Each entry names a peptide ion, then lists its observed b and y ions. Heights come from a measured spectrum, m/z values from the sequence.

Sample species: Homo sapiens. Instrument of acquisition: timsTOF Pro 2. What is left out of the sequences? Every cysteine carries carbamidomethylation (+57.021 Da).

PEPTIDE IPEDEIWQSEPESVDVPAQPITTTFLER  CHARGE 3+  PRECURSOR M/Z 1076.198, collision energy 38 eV
304.162 205 y2
417.246 188 y3
539.301 236 y9²⁺
564.314 219 y4
584.256 149 b5
603.330 289 y10²⁺
665.362 59 y5
687.375 999 y12²⁺
697.340 171 b6
736.909 109 y13²⁺
766.409 188 y6
843.957 135 y15²⁺
867.457 107 y7
883.420 112 b7
887.473 168 y16²⁺
980.541 67 y8
1000.520 227 y18²⁺
1011.478 149 b8
1065.042 79 y19²⁺
1077.594 365 y9
1098.510 123 b9
1108.558 45 y20²⁺
1172.587 149 y21²⁺
1205.652 81 y10
1227.553 152 b10
1265.627 154 y22²⁺
1276.690 62 y11
1373.742 152 y12
1453.648 121 b12
1472.811 87 y13

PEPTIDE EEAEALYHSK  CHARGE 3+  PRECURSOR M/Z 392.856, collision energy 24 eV
359.698 391 y6²⁺
371.204 551 y3
459.738 474 y8²⁺
530.209 237 b5
534.267 999 y4
647.351 455 y5
718.388 845 y6
847.431 263 y7

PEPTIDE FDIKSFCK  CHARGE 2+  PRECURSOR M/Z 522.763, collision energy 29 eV
263.103 580 b2
307.143 438 y2
454.212 371 y3
541.244 999 y4
591.314 209 b5
669.339 980 y5
738.382 485 b6
782.423 761 y6
897.450 247 y7
898.413 409 b7

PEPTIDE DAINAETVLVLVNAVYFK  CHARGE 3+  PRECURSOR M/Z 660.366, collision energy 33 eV
627.350 731 y5
741.393 329 y6
814.394 743 b8
840.461 500 y7
840.472 999 y15²⁺
927.478 292 b9
953.545 268 y8
1026.547 889 b10
1052.614 573 y9

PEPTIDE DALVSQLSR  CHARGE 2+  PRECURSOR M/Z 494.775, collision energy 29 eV
262.151 400 y2
300.155 242 b3
375.235 289 y3
486.256 242 b5
503.294 116 y4
590.326 804 y5
689.394 999 y6
802.478 531 y7

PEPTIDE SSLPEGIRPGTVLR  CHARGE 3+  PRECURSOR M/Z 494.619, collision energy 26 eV
399.751 467 y7²⁺
484.804 500 y9²⁺
549.325 391 y10²⁺
597.828 579 b12²⁺
597.851 999 y11²⁺
642.393 236 y6
654.393 344 y12²⁺
697.909 269 y13²⁺

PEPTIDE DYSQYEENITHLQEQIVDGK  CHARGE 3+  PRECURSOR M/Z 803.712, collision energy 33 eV
279.098 749 b2
319.161 440 y3
366.130 729 b3
418.230 260 y4
494.188 140 b4
634.336 999 y11²⁺
657.251 480 b5
659.372 270 y6
690.878 579 y12²⁺
747.899 749 y13²⁺
786.294 529 b6
788.415 450 y7
812.420 979 y14²⁺
876.942 559 y15²⁺
958.473 719 y16²⁺
996.453 799 b16²⁺
1022.503 789 y17²⁺
1029.557 470 y9
1045.987 619 b17²⁺
1066.019 949 y18²⁺

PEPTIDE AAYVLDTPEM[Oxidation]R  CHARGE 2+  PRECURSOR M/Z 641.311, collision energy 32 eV
306.145 967 b3
518.297 580 b5
548.250 999 y4
649.297 827 y5
734.372 269 b7
764.324 462 y6
877.408 666 y7
976.477 269 y8

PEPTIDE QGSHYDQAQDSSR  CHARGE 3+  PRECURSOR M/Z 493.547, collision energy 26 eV
262.151 492 y2
349.183 622 y3
410.178 528 b4
444.186 999 b8²⁺
464.210 376 y4
592.269 434 y5
603.760 427 y10²⁺
647.276 470 y11²⁺
663.306 290 y6
675.787 543 y12²⁺
688.269 413 b6
791.364 138 y7
816.327 232 b7

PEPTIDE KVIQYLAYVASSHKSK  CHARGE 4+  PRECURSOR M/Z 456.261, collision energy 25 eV
341.255 756 b3
499.299 999 y4
539.288 688 y10²⁺
632.377 149 b5
673.363 783 y6
744.400 432 y7
745.461 446 b6
816.498 419 b7
843.468 932 y8

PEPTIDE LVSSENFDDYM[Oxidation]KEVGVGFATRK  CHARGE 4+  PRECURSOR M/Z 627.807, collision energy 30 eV
418.243 999 y8²⁺
475.299 439 y4
516.266 357 b5
622.367 292 y5
679.389 536 y6
808.909 495 y14²⁺
835.478 699 y8
866.422 585 y15²⁺
934.547 455 y9
939.956 926 y16²⁺
996.978 739 y17²⁺
1061.499 260 y18²⁺
1105.015 585 y19²⁺
1148.531 235 y20²⁺
1191.684 300 y11

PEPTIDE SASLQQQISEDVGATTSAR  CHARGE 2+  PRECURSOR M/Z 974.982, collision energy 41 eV
333.188 762 y3
359.193 536 b4
434.236 999 y4
535.283 679 y5
606.321 247 y6
615.310 598 b6
663.342 855 y7
743.368 865 b7
762.410 505 y8
856.452 598 b8
877.437 814 y9
1006.480 566 y10
1093.512 587 y11
1187.554 433 b11
1206.596 247 y12
1286.622 227 b12
1334.655 288 y13
1343.644 484 b13
1462.713 566 y14
1616.776 247 b16

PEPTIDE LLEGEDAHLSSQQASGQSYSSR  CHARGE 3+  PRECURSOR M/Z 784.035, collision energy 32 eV
262.151 640 y2
349.183 84 y3
356.218 595 b3
392.683 831 y7²⁺
413.239 206 b4
433.206 572 b8²⁺
512.246 427 y4
533.264 519 b10²⁺
535.747 191 y10²⁺
599.278 770 y5
599.776 999 y11²⁺
640.810 724 b12²⁺
657.309 320 b6
704.839 656 b13²⁺
727.337 420 y6
728.346 236 b7
740.357 557 b14²⁺
743.350 229 y14²⁺
783.873 739 b15²⁺
784.358 427 y7
812.384 389 b16²⁺
847.398 640 y16²⁺
865.405 92 b8
871.390 732 y8
876.413 526 b17²⁺
904.912 610 y17²⁺
919.929 625 b18²⁺
942.428 328 y9
969.433 214 y18²⁺
997.944 526 y19²⁺
1062.465 823 y20²⁺
1065.521 656 b10
1070.486 359 y10
1119.007 343 y21²⁺
1372.609 320 y13
1566.740 259 b15